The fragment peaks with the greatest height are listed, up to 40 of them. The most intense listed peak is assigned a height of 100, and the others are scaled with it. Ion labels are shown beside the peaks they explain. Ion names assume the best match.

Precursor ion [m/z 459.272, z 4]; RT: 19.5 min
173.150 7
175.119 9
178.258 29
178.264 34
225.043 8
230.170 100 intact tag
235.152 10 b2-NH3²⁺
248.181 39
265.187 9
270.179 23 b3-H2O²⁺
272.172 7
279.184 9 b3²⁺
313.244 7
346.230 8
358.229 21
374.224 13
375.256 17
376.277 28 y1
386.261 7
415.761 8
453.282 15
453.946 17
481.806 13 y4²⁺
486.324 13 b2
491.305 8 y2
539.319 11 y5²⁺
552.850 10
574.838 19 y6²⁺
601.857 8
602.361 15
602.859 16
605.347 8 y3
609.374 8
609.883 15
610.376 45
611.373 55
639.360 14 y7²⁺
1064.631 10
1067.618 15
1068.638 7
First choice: QK(tmt)AEADK(tmt)NDK(tmt) (confidence 0.99)
Modified residues: a TMT 6/10/11-plex tag on K2, a TMT 6/10/11-plex tag on K7 and a TMT 6/10/11-plex tag on K10 | Molecular formula: C70[13C]12H139N18[15N]3O25 | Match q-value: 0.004 | Measured neutral mass: 1833.059 Da | Residues whose order the peaks leave open: Q1-K2

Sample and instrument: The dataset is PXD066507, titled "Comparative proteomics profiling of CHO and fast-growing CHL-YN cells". The sample was prepared from Cricetulus griseus. Experimental condition: tmt channels: CHO-K1-IgG cells, CHL-YN-IgG cells, lung tissue (triplicates); fraction: 12. The peptides come from proteins digested with trypsin. The peptide ions were fragmented by HCD; the mass spectrometer was Orbitrap Fusion Lumos.